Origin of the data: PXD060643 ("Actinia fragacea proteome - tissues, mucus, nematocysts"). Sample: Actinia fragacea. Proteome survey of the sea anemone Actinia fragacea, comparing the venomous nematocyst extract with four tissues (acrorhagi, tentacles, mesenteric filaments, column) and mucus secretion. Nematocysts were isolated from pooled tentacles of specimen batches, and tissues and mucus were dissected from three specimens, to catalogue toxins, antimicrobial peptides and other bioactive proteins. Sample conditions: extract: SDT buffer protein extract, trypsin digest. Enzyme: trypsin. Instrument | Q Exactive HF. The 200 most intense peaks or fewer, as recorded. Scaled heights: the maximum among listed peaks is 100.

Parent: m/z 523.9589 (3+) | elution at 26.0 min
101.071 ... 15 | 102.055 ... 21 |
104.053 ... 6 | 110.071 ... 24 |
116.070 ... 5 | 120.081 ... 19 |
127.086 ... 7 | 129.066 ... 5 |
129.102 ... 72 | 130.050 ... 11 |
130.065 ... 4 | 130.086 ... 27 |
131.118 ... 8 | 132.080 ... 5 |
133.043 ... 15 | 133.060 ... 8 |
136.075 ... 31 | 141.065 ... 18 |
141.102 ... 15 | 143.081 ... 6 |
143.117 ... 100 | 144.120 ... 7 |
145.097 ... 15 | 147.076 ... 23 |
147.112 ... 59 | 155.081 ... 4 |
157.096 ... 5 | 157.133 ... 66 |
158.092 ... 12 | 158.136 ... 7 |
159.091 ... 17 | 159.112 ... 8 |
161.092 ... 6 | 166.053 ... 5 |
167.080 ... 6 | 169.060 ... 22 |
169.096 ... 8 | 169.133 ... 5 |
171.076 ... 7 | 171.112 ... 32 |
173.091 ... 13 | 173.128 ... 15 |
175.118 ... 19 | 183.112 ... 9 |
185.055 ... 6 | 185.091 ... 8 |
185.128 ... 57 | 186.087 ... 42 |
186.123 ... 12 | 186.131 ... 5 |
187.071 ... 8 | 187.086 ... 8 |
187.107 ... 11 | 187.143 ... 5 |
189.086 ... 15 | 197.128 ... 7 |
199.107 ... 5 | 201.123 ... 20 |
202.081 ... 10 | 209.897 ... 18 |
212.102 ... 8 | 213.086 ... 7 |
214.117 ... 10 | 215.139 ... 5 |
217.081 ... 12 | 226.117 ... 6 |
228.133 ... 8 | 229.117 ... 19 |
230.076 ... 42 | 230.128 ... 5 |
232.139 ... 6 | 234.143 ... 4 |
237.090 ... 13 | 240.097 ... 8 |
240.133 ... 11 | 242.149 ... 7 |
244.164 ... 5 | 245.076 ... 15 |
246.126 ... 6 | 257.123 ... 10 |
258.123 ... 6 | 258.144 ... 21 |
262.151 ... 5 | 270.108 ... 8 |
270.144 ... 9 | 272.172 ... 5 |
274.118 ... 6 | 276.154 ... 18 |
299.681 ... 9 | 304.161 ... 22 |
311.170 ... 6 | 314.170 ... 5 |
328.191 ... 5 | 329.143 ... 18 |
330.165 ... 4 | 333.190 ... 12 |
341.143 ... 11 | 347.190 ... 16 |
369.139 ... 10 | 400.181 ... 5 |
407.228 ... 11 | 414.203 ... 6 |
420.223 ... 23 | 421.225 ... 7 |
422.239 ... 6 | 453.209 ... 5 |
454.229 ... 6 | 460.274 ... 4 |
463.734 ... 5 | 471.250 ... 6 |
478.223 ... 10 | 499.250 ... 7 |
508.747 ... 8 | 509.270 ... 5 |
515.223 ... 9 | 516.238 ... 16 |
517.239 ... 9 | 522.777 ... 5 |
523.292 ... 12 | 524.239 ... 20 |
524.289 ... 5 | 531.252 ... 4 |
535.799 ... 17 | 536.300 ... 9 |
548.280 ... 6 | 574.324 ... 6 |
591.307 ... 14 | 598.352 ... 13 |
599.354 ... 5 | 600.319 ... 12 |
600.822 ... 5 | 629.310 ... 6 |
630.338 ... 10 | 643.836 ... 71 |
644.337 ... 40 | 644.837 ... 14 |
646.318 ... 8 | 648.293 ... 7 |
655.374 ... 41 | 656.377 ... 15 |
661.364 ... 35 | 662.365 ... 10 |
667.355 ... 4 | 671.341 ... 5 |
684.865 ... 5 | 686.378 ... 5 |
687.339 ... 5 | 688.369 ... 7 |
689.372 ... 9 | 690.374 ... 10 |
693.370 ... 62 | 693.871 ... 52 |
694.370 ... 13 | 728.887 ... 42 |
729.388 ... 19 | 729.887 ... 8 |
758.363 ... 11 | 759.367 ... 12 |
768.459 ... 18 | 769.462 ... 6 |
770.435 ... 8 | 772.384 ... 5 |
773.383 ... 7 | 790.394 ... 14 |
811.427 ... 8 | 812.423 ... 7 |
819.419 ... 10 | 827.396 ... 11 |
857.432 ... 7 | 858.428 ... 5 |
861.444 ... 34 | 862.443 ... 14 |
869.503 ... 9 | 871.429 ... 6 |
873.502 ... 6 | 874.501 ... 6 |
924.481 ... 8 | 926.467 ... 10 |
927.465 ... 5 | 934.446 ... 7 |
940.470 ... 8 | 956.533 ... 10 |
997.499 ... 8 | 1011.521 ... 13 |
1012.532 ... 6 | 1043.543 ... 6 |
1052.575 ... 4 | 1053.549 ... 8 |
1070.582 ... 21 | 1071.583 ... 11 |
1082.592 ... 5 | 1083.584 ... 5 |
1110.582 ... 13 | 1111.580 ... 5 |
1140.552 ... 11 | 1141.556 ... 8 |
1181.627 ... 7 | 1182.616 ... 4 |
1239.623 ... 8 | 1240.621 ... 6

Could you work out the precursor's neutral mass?
Multiplying (m/z − 1.00728) by 3 gives a neutral mass of 1568.855 Da.

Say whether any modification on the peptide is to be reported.
No modification to report.

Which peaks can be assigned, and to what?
[(102.055, "E immonium"), (129.102, "y_1-H2O"), (130.086, "y_1-NH3"), (147.112, "y_1"), (157.133, "a_2"), (158.136, "a_2 M+1"), (185.128, "b_2"), (186.131, "b_2 M+1"), (258.144, "y_2-H2O"), (276.154, "y_2"), (311.170, "int(PVN)"), (314.170, "int(IAE)"), (328.191, "y_6-H2O(2+)"), (330.165, "y_3-NH3"), (347.190, "y_3"), (460.274, "y_4"), (535.799, "y_10(2+)"), (536.300, "y_10(2+) M+1"), (600.319, "y_11(2+)"), (600.822, "y_11(2+) M+1"), (643.836, "y_12(2+)"), (644.337, "y_12(2+) M+1"), (644.837, "y_12(2+) M+2"), (655.374, "y_6-H2O"), (656.377, "y_6-H2O M+1"), (693.370, "y_13(2+)"), (693.871, "y_13(2+) M+1"), (694.370, "y_13(2+) M+2"), (728.887, "y_14(2+)"), (729.388, "y_14(2+) M+1"), (729.887, "y_14(2+) M+2"), (770.435, "y_7"), (1052.575, "y_10-H2O"), (1070.582, "y_10"), (1071.583, "y_10 M+1"), (1082.592, "a_11"), (1110.582, "b_11"), (1111.580, "b_11 M+1"), (1181.627, "y_11-H2O")]

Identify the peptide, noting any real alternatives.
LAVSEGSRPVNIAEK
Certainty: 99%
Other contenders: nothing close
Further peaks fit a co-eluting peptide: ANAELQSWK [z=2] - b_2 186.087, b_3 257.123, y_2 333.190, y_3 420.223, b_5 499.250, y_4 548.280, y_5 661.364, y_7 861.444